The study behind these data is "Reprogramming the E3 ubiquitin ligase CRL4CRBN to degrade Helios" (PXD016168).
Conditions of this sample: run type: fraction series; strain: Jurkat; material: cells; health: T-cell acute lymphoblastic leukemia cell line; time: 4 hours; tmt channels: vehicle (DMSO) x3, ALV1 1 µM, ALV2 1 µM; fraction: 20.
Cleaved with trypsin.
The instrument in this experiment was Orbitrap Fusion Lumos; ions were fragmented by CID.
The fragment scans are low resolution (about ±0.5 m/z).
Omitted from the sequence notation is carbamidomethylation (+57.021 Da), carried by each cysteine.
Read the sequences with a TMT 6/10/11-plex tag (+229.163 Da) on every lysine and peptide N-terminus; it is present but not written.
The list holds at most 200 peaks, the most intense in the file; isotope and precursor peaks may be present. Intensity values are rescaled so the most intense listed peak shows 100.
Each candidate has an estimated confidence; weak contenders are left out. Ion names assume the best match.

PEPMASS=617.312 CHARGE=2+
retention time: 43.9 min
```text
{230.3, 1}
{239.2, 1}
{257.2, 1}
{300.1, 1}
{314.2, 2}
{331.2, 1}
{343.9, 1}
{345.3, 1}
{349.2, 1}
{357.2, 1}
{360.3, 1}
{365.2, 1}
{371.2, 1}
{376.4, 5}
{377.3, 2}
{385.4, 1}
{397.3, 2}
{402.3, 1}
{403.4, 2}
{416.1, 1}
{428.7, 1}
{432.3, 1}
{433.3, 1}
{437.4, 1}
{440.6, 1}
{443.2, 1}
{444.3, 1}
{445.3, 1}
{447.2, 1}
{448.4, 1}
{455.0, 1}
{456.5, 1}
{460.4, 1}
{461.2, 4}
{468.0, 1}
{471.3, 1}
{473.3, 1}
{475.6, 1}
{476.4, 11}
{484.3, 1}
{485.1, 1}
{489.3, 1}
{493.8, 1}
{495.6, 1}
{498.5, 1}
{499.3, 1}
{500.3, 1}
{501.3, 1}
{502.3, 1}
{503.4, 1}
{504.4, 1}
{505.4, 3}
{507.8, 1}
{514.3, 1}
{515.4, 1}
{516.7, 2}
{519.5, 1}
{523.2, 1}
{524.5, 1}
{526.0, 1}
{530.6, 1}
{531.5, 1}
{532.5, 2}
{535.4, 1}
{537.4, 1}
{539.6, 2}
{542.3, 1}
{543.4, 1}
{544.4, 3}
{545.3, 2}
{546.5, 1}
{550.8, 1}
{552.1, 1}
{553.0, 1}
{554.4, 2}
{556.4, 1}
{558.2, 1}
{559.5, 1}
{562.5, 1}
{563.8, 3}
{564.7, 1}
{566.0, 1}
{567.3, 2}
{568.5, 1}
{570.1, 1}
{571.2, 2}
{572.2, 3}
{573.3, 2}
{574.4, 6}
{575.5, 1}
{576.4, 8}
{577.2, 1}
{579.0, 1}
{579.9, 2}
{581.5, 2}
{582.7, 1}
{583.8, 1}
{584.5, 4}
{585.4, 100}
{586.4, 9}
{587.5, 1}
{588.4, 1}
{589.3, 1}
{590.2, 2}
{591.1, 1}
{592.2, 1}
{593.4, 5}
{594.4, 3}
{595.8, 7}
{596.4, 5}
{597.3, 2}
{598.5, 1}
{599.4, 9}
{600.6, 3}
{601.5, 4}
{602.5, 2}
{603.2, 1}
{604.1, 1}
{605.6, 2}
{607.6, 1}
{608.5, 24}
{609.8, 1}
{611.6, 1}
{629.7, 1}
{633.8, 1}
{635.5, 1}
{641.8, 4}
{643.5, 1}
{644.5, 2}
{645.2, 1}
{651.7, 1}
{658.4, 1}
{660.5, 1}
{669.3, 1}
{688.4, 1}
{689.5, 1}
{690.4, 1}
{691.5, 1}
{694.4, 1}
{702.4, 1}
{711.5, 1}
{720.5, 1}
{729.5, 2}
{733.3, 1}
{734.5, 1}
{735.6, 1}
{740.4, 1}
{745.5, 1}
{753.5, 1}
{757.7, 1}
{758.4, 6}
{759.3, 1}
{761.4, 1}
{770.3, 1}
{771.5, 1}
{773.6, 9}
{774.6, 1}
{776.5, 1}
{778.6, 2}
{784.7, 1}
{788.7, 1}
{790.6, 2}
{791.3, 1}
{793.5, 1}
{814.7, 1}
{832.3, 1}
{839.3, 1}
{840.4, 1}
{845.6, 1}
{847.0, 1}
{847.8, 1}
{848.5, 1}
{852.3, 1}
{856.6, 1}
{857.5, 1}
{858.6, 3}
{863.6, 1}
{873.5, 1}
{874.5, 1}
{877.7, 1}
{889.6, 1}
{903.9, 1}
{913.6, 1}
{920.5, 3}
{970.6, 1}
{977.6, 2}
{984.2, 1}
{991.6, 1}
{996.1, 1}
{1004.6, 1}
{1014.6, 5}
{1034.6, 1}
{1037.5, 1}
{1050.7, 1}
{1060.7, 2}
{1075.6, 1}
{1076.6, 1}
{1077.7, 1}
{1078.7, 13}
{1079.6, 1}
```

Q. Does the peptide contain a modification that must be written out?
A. Yes, the peptide has oxidation on M6.

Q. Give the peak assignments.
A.
| m/z | ion |
|---|---|
| 461.2 | y4+ |
| 590.2 | y5+ +E |
| 758.4 | y7+ +PA |
| 377.3 | b1+ +F |
| 476.4 | b2+ +V |
| 773.6 | b5+ +PAE |
| 920.5 | b6+ +M[+15.9949] |
| 977.6 | b7+ +G |
| 1078.7 | b8+ +T |
| 608.5 | precursor-H2O++ |
| 591.1 | y5+ isotope |
| 759.3 | y7+ isotope |
| 774.6 | b5+ isotope |
| 1079.6 | b8+ isotope |

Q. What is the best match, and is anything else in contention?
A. {"FVPAEM[+15.9949]GTH": "very strong"}